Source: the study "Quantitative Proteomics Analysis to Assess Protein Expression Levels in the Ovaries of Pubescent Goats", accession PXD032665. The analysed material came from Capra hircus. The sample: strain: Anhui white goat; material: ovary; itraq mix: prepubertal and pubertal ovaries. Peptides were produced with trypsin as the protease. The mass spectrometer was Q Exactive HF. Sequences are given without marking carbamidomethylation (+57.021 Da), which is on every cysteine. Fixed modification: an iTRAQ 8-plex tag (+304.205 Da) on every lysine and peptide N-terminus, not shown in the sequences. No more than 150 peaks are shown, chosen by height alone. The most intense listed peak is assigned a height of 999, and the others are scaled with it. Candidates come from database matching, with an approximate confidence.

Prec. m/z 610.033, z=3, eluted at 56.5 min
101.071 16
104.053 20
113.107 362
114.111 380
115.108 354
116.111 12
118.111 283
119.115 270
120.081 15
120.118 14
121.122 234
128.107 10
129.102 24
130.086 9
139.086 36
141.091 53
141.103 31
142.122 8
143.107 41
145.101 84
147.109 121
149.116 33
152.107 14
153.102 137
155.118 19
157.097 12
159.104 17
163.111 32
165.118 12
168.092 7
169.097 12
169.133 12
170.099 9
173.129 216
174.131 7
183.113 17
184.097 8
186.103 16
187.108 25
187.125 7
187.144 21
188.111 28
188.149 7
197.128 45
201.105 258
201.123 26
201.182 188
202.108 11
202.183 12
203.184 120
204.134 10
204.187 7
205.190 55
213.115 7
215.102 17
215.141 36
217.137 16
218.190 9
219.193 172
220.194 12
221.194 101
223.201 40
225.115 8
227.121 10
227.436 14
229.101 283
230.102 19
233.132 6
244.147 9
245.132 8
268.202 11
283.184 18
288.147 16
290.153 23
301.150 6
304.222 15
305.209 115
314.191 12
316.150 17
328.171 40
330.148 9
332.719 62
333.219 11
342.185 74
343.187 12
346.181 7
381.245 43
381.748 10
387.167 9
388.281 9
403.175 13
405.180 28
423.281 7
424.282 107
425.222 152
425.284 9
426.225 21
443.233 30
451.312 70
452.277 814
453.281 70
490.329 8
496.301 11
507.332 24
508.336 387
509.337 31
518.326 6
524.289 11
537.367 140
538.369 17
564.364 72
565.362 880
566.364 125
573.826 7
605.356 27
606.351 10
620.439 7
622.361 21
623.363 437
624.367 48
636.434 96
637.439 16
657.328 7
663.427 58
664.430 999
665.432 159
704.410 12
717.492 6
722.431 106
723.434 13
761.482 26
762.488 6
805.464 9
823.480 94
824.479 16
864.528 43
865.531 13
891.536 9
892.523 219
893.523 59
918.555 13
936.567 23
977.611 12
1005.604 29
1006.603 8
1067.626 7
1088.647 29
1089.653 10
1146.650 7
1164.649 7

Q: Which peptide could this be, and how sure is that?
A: FIVPMLTVDGK
Confidence in the match: 0.99
Could also be: n/a

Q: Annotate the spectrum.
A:
mz,ion
451.31,y1+
508.34,y2+
623.36,y3+
722.43,y4+
823.48,y5+
936.57,y6+
1164.65,y8+
452.28,b1+
565.36,b2+
664.43,b3+
761.48,b4+
892.52,b5+
1005.60,b6+
490.33,y2-H2O+
605.36,y3-H2O+
805.46,y5-H2O+
918.56,y6-H2O+
1146.65,y8-H2O+
573.83,y8-H2O++
1088.65,b7-H2O+
424.28,a1+
537.37,a2+
636.43,a3+
864.53,a5+
977.61,a6+
169.13,internal VP-CO
173.13,internal TV-CO
183.11,internal TV-H2O
187.11,internal VD-CO
197.13,internal VP
201.11,internal PM-CO
201.12,internal TV
215.10,internal VD
217.14,internal ML-CO
229.10,internal PM
245.13,internal ML
316.15,internal TVD
342.19,internal PML
443.23,internal PMLT
657.33,internal PMLTVD
104.05,imm M
305.21,whole tag
113.11,reporter ion
114.11,reporter ion
115.11,reporter ion
116.11,reporter ion
118.11,reporter ion
119.12,reporter ion
120.12,reporter ion
121.12,reporter ion
174.13,internal TV-CO isotope
202.11,internal PM-CO isotope
230.10,internal PM isotope
343.19,internal PML isotope
425.28,a1+ isotope
453.28,b1+ isotope
509.34,y2+ isotope
538.37,a2+ isotope
566.36,b2+ isotope
624.37,y3+ isotope
637.44,a3+ isotope
665.43,b3+ isotope
723.43,y4+ isotope
762.49,b4+ isotope
824.48,y5+ isotope
865.53,a5+ isotope
893.52,b5+ isotope
1006.60,b6+ isotope
1089.65,b7-H2O+ isotope

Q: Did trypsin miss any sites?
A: It has none.

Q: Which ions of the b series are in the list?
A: b1, b2, b3, b4, b5 and b6.

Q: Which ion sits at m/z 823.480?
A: The ion at m/z 823.480 is y5+, corresponding to the last 5 residues (TVDGK), charge 1+.